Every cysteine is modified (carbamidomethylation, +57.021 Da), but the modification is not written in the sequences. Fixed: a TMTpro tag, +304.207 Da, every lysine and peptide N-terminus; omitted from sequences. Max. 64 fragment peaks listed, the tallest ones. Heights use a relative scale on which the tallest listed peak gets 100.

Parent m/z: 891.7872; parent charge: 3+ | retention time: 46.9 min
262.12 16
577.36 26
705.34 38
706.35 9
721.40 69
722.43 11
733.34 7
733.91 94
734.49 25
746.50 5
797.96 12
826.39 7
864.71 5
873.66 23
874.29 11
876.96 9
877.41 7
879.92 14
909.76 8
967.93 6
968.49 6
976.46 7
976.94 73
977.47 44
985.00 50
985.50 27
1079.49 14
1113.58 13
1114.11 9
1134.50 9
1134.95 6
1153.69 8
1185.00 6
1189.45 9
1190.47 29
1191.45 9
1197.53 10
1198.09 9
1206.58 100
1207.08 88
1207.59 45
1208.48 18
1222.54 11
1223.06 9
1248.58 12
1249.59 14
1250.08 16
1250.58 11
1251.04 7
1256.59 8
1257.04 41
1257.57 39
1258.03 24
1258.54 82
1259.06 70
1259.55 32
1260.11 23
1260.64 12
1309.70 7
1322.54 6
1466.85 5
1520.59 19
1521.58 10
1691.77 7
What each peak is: {"1206.58": "b17^2", "733.91": "b8^2", "976.94": "y15^2", "721.40": "b4", "985.00": "b13^2", "705.34": "y6", "1190.47": "y11-NH3", "577.36": "y5 or b5^2", "1520.59": "y14", "1250.08": "b18^2", "262.12": "y2", "1079.49": "y10", "1113.58": "b15^2", "797.96": "b9^2", "722.43": "b4 13C", "1197.53": "b17-H2O^2", "1521.58": "y14 13C", "1134.50": "y18^2", "706.35": "y6 13C", "876.96": "b11^2", "1189.45": "y11-H2O", "1191.45": "y11-NH3 13C", "1153.69": "b5", "826.39": "b10^2", "1322.54": "y12", "967.93": "y15-H2O^2", "1466.85": "b8"}
Sequence: TSLDKPTDQGTTDQEADSR
P(correct): 99%
Modifications: only the fixed ones; Calculated mass: 2672.3386 Da; Precursor mass error: +0.4 ppm; Intensity explained: 47%; Backbone bonds with an ion: 12 of 18; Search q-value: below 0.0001; Protein match: Putative CONSERVED INTEGRAL MEMBRANE ALANINE AND LEUCINE RICH PROTEIN (KY5_6006, A0A291QHR6); Organism: Streptomyces formicae; Measured neutral mass: 2672.340 Da

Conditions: Sample organism: Streptomyces formicae. The sample: material: whole-cell biomass; medium: SFM agar; time: 5 days growth. The sample was digested using trypsin. Instrument used: Orbitrap Eclipse. Fragmentation used: CID. Low-resolution MS/MS; allow 0.5 m/z on fragment masses.